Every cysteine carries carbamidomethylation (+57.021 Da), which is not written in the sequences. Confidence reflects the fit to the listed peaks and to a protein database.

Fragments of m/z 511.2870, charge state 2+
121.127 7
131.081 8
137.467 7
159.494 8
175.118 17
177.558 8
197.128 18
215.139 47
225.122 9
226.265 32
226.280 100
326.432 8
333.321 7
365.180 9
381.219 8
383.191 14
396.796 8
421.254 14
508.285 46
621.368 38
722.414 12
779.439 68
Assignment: ELGTLSFVR
Assignment confidence: 99%
Alternative assignments: none found
PTMs: none
Formula: C46H76N12O14
Bond coverage: 6 of 8
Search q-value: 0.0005
Species: Chlamydomonas reinhardtii
Neutral mass: 1020.559 Da
Residues whose order the peaks leave open: E1-L2, F7-V8
Peak labels:
  175.118 y1
  215.139 a2
  225.122 b2-H2O
  381.219 y7-H2O²⁺
  383.191 b4-H2O
  421.254 y3
  508.285 y4
  621.368 y5
  722.414 y6
  779.439 y7

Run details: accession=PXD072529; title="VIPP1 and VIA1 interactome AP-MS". Species in the dataset: Synechocystis sp. PCC 6803 and Chlamydomonas reinhardtii. Conditions of this sample: extract: co-immunoprecipitation eluate, in-gel trypsin digest. The protein sample was treated with trypsin for digestion. Fragmented by HCD.